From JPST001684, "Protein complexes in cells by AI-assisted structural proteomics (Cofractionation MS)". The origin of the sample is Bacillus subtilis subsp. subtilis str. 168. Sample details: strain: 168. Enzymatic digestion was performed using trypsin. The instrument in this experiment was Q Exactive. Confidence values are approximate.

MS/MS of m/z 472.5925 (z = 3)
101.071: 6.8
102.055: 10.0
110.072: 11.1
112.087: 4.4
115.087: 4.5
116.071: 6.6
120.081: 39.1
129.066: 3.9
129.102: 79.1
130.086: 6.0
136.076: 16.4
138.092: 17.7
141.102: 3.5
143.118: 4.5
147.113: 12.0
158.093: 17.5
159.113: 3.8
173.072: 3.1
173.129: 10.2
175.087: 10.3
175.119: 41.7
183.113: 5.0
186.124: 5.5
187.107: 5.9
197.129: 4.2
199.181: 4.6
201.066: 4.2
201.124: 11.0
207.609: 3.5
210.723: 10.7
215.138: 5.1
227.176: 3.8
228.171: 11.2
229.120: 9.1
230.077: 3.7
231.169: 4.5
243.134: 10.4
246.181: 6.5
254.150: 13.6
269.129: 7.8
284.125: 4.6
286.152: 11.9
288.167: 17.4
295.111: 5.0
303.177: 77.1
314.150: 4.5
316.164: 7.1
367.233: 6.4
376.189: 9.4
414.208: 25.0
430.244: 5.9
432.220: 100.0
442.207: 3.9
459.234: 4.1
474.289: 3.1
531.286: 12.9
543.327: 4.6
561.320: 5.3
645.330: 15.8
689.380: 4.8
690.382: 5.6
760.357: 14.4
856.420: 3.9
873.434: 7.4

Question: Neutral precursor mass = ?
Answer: Neutral mass = 3 × (m/z − 1.00728) = 1414.756 Da.

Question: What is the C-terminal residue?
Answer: Residue: arginine (R).

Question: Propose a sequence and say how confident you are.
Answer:
1. VKW[+15.9949]ILDNVEGAR, probability 90%

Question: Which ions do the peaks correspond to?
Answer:
- internal GA-CO, 101.07
- Imm-E, 102.06
- Imm-R-NH3, 112.09
- internal GA, 129.07
- y(1)-NH3, 158.09
- y(1), 175.12
- internal IL-CO, 199.18
- internal LD-CO, 201.12
- y(4)-H2O^2, 207.61
- internal IL, 227.18
- b(2), 228.17
- internal LD, 229.12
- internal DN, 230.08
- y(3)-NH3, 286.15
- y(3), 303.18
- internal W[+15.9949]I, 316.16
- y(4)-H2O, 414.21
- b(3), 430.24
- y(4), 432.22
- y(5), 531.29
- b(4), 543.33
- y(6), 645.33
- y(7), 760.36
- y(8)-NH3, 856.42
- y(8), 873.43

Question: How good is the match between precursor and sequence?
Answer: The error is -0.8 ppm, given a calculated m/z of 472.5929.